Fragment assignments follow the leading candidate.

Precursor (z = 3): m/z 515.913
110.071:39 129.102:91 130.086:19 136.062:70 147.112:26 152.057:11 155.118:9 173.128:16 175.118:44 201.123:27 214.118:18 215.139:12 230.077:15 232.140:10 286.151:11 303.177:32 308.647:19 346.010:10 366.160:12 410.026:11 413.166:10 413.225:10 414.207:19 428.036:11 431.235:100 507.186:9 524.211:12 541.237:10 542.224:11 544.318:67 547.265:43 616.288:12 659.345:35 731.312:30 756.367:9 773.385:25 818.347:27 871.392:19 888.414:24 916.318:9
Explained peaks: {"y1": 175.118, "b2": 214.118, "int. DN": 230.077, "y2-NH3": 286.151, "y2": 303.177, "y3-H2O": 413.225, "y3-NH3": 414.207, "y3": 431.235, "b6-H2O": 541.237, "b6-NH3": 542.224, "y4": 544.318, "y5": 659.345, "y6-NH3": 756.367, "y6": 773.385, "y7-NH3": 871.392, "y7": 888.414}
Sequence: VNNGSSVDNDIQQR
Estimated probability: 0.99
Could also be: -
Elemental formula: C60H100N22O26
Matched intensity: 45%
Cleavages seen: 8 of 13
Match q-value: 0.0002
Neutral mass: 1544.717 Da
Stretches of unproven order: V1-N2, N3-V7

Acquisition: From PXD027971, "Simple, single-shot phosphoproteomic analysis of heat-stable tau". Species in the dataset: Macaca mulatta and Rattus norvegicus. The sample: material: dorsolateral prefrontal cortex; time: 7 years of age; age group: young; extract: heat-stable fraction, TiO2 phosphopeptide enrichment. The digestion used trypsin. Run on Q Exactive.